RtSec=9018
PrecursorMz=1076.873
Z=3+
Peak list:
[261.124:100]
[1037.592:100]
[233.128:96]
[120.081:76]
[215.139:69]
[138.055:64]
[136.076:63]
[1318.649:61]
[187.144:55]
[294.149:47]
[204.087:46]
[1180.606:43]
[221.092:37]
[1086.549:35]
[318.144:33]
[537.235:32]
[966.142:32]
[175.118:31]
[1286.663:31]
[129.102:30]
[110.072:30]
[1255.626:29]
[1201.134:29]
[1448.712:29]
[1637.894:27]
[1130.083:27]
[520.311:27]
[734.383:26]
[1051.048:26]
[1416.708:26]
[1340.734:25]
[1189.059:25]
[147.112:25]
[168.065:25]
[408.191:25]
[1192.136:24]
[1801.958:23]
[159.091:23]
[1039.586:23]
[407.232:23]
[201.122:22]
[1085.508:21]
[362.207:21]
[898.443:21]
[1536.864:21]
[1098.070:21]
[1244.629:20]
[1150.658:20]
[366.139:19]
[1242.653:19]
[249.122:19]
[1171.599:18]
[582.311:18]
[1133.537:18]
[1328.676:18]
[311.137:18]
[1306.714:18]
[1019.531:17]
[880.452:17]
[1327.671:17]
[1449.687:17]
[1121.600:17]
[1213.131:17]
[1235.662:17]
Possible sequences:
#1 YGIPYFETSAANGTNISHAIEMLLDLIM(ox)K [probable, 90%]
PTMs: oxidation on M28 | Calculated mass: 3227.5883 Da | Explained intensity: 20% | Cleavages seen: 7 of 28 | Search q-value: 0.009 | Protein match: Ras-related protein Rab-27A (Rab27a, Q9ERI2) | Location: 155-183 | Species: Mus musculus | Precursor neutral mass: 3227.597 Da
Peak annotations:
- immonium H, 110.072
- immonium F, 120.081
- y1-H2O, 129.102
- immonium Y, 136.076
- y1, 147.112
- b2, 221.092
- y2, 294.149
- y3, 407.232
- y4, 520.311
- y9, 1121.600
- y22-NH3^2, 1171.599
- y23^2, 1244.629

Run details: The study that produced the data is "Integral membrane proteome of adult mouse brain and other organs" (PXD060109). The sample was prepared from Mus musculus. Sample details: genotype: wild type; material: lung; extract: integral membrane fraction (carbonate-extracted); time: adult. Digestion protease: trypsin.